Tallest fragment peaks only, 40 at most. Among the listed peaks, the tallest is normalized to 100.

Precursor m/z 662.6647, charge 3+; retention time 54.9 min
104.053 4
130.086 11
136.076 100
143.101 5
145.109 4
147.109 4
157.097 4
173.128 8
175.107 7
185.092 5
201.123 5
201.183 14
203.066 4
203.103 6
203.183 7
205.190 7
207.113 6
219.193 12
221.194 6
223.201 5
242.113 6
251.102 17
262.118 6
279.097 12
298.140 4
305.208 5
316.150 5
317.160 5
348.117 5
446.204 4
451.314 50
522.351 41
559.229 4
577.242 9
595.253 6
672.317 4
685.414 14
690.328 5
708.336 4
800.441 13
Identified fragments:
104.05,imm. M
136.08,imm. Y
173.13,int(SL-28)
175.11,a2
185.09,b2-18
201.12,int(SL)
203.07,int(DS)
203.10,b2
242.11,b3-18
251.10,int(YD-28)
262.12,int(GFG)
279.10,int(YD)
298.14,int(DSL-18)
305.21,whole tag
316.15,int(DSL)
446.20,b5-18
451.31,y1
522.35,y2
577.24,b6-18
595.25,b6
685.41,y3
690.33,b7-18
708.34,b7
800.44,y4
Peptide candidates:
1. TTGFGMIYDSLDYAK[iTRAQ8plex] (confident, 99%)
Formula: C83[13C]7H136N19[15N]O28S | Calculated mass: 1984.9759 Da | Error: -1.8 ppm | Bonds covered: 7 of 14 | Measured neutral mass: 1984.972 Da

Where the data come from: The sample was digested using trypsin. Note that the instrument was Q Exactive.